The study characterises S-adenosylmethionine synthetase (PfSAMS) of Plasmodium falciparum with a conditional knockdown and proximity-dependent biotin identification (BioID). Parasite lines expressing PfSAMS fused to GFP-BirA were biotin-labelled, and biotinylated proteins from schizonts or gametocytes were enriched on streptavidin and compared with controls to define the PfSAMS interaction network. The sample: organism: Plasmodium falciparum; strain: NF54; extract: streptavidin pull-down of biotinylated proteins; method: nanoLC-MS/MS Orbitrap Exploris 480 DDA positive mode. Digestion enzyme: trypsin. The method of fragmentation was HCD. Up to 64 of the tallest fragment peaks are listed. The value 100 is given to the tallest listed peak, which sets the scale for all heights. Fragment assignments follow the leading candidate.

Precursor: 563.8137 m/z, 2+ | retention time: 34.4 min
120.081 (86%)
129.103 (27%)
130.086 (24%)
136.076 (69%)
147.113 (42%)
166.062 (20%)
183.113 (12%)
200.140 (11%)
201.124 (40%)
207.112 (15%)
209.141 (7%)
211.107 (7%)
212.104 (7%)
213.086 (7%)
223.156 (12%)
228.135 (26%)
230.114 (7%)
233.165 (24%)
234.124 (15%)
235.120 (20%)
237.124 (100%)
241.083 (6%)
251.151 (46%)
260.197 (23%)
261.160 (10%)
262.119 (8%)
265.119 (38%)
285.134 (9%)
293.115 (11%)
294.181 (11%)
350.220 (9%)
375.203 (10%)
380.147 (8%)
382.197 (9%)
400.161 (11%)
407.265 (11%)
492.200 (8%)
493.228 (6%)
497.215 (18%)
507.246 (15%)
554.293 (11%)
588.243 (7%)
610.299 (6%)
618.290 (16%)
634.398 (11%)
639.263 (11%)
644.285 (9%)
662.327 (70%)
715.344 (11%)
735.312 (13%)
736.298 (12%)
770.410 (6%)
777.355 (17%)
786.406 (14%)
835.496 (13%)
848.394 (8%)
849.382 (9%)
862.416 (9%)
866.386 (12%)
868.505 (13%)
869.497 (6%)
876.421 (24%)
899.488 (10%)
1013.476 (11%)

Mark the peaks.
- y1, 147.113
- y2, 294.181
- y3, 407.265
- y6, 786.406
- y7, 899.488
- b2, 228.135
- y1-H2O, 129.103
- y1-NH3, 130.086
- b2-NH3, 211.107
- a2, 200.140
- internal SYE, 380.147
- internal ISYE, 493.228
- imm. F, 120.081
- imm. Y, 136.076

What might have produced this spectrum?
LNISYEIFK [99%]

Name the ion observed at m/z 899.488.
m/z 899.488 is identified as y7, representing the last 7 residues (ISYEIFK), charge 1+.